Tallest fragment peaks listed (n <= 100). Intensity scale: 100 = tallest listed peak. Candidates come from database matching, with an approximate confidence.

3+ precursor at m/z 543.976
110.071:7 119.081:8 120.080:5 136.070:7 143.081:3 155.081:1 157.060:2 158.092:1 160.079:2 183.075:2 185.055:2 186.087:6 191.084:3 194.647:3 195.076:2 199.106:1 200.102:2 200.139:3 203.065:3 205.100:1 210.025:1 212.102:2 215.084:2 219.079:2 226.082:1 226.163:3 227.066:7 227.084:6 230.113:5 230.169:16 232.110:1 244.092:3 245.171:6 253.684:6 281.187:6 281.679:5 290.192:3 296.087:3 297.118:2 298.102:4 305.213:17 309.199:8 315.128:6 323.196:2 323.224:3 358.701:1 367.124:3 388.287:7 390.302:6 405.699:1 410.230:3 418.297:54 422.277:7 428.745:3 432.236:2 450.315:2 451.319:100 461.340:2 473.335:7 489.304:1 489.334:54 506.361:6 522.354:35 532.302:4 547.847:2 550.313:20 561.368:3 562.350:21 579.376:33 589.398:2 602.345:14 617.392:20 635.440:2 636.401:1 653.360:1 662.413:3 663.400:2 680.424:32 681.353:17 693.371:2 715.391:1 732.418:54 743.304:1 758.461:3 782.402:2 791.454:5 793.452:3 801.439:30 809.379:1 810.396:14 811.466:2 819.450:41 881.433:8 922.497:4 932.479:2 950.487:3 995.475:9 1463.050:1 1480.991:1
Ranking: {"[TMTpro]-LAQDSMTQK[TMTpro]": "99%"}
Intensity explained: 63%
Backbone bonds with an ion: 8 of 8
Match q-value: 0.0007
Measured neutral mass: 1628.906 Da
Ions assigned: 451.32: y_1, 489.33: b_2, 418.30: b_1, 732.42: b_4, 819.45: b_5, 579.38: y_2, 680.42: y_3, 801.44: b_5-H2O, 562.35: y_2-NH3, 617.39: b_3, 305.21: intact tag, 390.30: a_1, 315.13: int AQD, 230.11: int TQ, 281.68: y_2-NH3^2+, 791.45: a_5, 922.50: a_6, 561.37: y_2-H2O, 793.45: y_4-H2O, 203.07: int DS, 950.49: b_6, 226.16: y_1^2+, 662.41: y_3-H2O, 290.19: y_2^2+, 191.08: int SM-CO, 244.09: int QD, 200.10: int AQ, 212.10: int TQ-H2O, 219.08: int SM, 811.47: y_4, 589.40: a_3, 663.40: y_3-NH3, 932.48: b_6-H2O, 185.06: int DS-H2O, 461.34: a_2, 715.39: b_4-NH3

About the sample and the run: Enzyme: trypsin. Spectra from Orbitrap Exploris 480. Charge deconvolution was applied to those fragments whose charge was readable.